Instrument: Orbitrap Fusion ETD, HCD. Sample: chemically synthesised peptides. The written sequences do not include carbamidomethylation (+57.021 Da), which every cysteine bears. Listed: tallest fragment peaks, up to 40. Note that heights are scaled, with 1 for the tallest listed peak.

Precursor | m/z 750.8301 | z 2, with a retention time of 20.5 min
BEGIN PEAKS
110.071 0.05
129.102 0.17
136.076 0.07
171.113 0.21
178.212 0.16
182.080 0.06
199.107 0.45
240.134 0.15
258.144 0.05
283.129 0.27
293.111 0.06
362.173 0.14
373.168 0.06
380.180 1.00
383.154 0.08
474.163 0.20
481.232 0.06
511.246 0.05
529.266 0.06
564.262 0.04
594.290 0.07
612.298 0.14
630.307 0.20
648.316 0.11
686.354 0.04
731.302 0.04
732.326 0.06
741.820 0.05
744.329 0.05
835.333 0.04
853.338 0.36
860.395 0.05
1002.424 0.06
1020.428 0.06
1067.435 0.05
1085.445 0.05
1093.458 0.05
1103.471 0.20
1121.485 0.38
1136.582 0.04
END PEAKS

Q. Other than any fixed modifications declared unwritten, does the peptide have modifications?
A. Modifications to report: none.

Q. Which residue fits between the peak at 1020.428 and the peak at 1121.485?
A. Peak-to-peak difference 101.057; matches threonine (T), residue mass 101.048.

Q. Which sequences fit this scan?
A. EKTTSTPDCTPTY (0.99)

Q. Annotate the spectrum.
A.
y3: 380.180
internal TP: 199.107
b10: 1121.485
y7: 853.338
y2: 283.129
internal TP-CO: 171.113
internal TPDC: 474.163
b6-H2O: 630.307
b10-H2O: 1103.471
b2-H2O: 240.134
y3-H2O: 362.173
b6: 648.316
imm(Y): 136.076
y1: 182.080
y4: 481.232
b9: 1020.428
b9-H2O: 1002.424
b5-H2O: 529.266
b8: 860.395
b2: 258.144
parent-H2O++: 741.820
y7-H2O: 835.333

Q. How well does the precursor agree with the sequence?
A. The expected m/z is 750.8298, making the error +0.4 ppm.

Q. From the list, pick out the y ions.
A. y1, y2, y3, y4 and y7.

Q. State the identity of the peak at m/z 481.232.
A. The peak at m/z 481.232 belongs to y4, i.e. the last 4 residues (TPTY), charge 1+.